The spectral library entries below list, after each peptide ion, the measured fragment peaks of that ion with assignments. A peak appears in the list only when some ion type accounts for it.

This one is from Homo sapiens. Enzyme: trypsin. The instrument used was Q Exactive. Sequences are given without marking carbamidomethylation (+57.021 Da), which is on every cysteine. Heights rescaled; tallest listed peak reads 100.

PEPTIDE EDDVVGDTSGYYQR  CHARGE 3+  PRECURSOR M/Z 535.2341
136.076 8 Imm-Y
175.119 6 y1
227.066 2 b2-18
286.151 2 y2-17
292.129 1 internal YQ
303.178 6 y2
330.130 1 internal DDV
342.093 8 b3-18
360.104 6 b3
441.162 8 b4-18
449.213 3 y3-17
459.173 7 b4
466.241 37 y3
540.231 5 b5-18
629.304 36 y4
686.326 100 y5
773.359 66 y6
874.410 14 y7
Certainty: 0.99

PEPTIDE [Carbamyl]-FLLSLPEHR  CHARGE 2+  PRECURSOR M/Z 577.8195
120.081 3 Imm-F
163.087 5 a1
175.119 3 y1
191.082 10 b1
199.180 2 internal LL-28
227.176 3 internal LL
304.166 11 b2
312.178 8 y2
417.246 2 b3
486.273 2 b4-18
521.247 2 y4-17
538.275 40 y4
651.358 17 y5
738.388 94 y6
851.475 100 y7
Certainty: 0.85

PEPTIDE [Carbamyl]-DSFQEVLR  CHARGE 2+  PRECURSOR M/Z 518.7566
120.081 7 Imm-F
131.045 1 a1
159.040 2 b1
175.119 6 y1
228.060 2 b2-18
246.072 2 b2
258.108 2 internal QE
271.175 2 y2-17
276.133 2 internal FQ
288.203 6 y2
313.685 3 y5-18^2
375.129 2 b3-18
387.271 14 y3
393.141 1 b3
498.303 5 y4-18
516.314 51 y4
627.346 33 y5-17
644.372 100 y5
791.441 33 y6
878.472 47 y7
Certainty: 0.90

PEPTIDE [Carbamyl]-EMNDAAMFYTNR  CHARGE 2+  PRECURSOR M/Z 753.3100
120.081 1 Imm-F
136.076 2 Imm-Y
145.061 2 a1
173.056 5 b1
175.119 2 y1
230.078 2 internal ND
246.091 1 internal MN
289.162 3 y2
301.114 2 internal NDA
361.116 8 internal MND
390.211 7 y3
432.151 2 internal MNDA
533.166 9 b4
553.272 16 y4
587.174 5 b5-17
604.205 10 b5
700.342 60 y5
831.384 100 y6
902.420 97 y7
973.456 62 y8
1088.487 61 y9
1202.513 55 y10
1333.558 20 y11
Certainty: 0.90